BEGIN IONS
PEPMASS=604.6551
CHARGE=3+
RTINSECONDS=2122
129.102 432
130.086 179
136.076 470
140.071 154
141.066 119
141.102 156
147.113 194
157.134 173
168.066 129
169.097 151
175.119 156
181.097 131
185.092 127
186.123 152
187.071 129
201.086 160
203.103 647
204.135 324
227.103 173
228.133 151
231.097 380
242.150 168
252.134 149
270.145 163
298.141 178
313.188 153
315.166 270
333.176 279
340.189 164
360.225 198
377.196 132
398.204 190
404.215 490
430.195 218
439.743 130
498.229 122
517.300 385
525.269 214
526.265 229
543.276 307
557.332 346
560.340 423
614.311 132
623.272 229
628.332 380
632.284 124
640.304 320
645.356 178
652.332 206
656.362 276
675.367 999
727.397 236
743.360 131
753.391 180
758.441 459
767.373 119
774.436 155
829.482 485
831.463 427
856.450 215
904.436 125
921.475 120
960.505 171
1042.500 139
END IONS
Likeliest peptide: TEPTAQQNLALQLAE[Carbamidomethyl]K, probability 0.75
Peaks accounted for:
129.102 → y1-H2O+
130.086 → y1-NH3+
147.113 → y1+
203.103 → a2+
231.097 → b2+
252.134 → internal PTA-H2O
270.145 → internal PTA
313.188 → internal ALQ
315.166 → y2-H2O+
333.176 → y2+
398.204 → internal PTAQ
404.215 → y3+
517.300 → y4+
526.265 → internal PTAQQ
628.332 → y5-NH3+
640.304 → internal PTAQQN
645.356 → y5+
758.441 → y6+
829.482 → y7+

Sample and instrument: The sample was sourced from Homo sapiens. Sample details: strain: HEK293T; material: cells; treatment: paclitaxel (mitotic arrest); time: mitosis; medium: DMEM with 10% fetal bovine serum; extract: anti-FLAG immunoprecipitation, in-gel digest. Protease for the digest: trypsin. Spectra from Q Exactive HF, fragmentation method HCD.